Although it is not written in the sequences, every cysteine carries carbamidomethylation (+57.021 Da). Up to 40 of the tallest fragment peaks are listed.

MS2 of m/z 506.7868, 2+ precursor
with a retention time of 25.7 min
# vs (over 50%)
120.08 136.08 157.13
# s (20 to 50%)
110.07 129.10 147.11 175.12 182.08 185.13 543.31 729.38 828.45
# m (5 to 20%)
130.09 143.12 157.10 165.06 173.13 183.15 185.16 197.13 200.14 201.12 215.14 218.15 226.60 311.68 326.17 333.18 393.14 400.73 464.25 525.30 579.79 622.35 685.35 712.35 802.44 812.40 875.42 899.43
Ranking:
* AIVGEPIDAK - 0.99
Modified residues: none; Elemental formula: C45H77N11O15; Calculated mass: 1011.5601 Da; Share of listed intensity explained: 51%; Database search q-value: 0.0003; Source protein: Cycloartenol synthase (CAS1, P38605); Residues: 501-510; Organism: Arabidopsis thaliana; Order not fixed by the main ion series: A1-I2, G4-E5, P6-I7
Fragment assignments:
* 129.10 = y1-H2O
* 130.09 = y1-NH3
* 147.11 = y1
* 157.10 = int. VG
* 157.13 = a2
* 185.13 = b2
* 200.14 = y2-H2O
* 201.12 = y2-NH3
* 218.15 = y2
* 326.17 = int. PID
* 333.18 = y3
* 543.31 = y5
* 712.35 = y7-NH3
* 729.38 = y7
* 828.45 = y8

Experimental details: Source organism: Arabidopsis thaliana. Proteolytic enzyme: trypsin. The measurements used Orbitrap Exploris 240 as the mass spectrometer and HCD for fragmentation.